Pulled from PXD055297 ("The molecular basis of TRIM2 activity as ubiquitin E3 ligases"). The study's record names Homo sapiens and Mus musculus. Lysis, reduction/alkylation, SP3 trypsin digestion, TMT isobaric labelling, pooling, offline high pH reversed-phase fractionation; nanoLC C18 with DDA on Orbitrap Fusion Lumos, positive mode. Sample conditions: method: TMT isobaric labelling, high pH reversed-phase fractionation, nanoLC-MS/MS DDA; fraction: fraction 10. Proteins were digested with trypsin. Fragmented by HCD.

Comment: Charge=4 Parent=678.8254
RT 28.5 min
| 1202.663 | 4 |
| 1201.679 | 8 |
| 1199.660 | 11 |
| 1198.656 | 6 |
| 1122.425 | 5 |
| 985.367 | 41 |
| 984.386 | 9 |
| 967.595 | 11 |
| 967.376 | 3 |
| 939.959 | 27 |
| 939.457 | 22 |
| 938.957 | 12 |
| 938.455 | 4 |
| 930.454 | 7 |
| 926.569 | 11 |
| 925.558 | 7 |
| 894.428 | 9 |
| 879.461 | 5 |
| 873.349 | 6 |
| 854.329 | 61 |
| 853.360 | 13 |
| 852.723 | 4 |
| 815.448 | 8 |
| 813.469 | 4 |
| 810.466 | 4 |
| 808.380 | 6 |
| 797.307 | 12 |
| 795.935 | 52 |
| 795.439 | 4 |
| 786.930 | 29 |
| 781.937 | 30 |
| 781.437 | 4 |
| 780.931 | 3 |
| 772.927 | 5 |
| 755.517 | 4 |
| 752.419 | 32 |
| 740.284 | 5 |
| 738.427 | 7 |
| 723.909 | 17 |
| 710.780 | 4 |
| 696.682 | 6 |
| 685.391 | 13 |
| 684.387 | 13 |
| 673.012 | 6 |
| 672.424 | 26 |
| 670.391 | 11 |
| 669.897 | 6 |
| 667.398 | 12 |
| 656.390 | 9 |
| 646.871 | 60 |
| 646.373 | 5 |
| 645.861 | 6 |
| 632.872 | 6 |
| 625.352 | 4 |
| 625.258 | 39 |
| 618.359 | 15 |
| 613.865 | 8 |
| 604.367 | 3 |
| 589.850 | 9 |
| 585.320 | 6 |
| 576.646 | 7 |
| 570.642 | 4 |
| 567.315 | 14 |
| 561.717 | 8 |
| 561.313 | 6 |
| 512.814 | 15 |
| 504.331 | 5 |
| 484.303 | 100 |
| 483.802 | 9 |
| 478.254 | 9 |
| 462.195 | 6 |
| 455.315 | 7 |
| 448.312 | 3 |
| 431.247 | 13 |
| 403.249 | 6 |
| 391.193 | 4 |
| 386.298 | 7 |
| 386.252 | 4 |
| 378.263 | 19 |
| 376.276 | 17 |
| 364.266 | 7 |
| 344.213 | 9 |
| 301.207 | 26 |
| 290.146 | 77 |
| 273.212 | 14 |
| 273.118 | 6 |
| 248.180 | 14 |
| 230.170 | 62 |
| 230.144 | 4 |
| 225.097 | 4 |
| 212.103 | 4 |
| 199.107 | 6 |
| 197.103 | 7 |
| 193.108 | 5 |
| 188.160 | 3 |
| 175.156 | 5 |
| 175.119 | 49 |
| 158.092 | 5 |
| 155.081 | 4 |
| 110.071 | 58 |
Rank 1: [+229.1629]-APK[+229.1629]PDGPGGGPGGSHMGGN[+0.9840]YGDDR [secure, 99%]
Modified residues: a TMT 6/10/11-plex tag on the N-terminus, a TMT 6/10/11-plex tag on K3 and deamidation on N19 | Elemental formula: C108[13C]8H176N32[15N]2O39S | Calculated monoisotopic mass: 2711.2764 Da | Mass error: -1.4 ppm | Cleavages seen: 18 of 23 | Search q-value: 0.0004
Annotation:
175.119 y1
290.146 y2
462.195 y4
625.258 y5
740.284 y6
797.307 y7
854.329 y8
985.367 y9
1122.425 y10
561.717 y10^2
710.780 y14^2
873.349 y19^2
301.207 b1
755.517 b3
378.263 b3^2
967.595 b5
484.303 b5^2
512.814 b6^2
589.850 b8^2
618.359 b9^2
646.871 b10^2
723.909 b12^2
752.419 b13^2
795.935 b14^2
576.646 b15^3
696.682 b19^3
808.380 b22^3
158.092 y1-NH3
273.118 y2-NH3
786.930 b14-H2O^2
273.212 a1
155.081 internal GP
197.103 internal SH-CO
212.103 internal GPG
225.097 internal SH
455.315 internal PK[+229.1629]
667.398 internal PK[+229.1629]PD
110.071 imm(H)
230.170 whole tag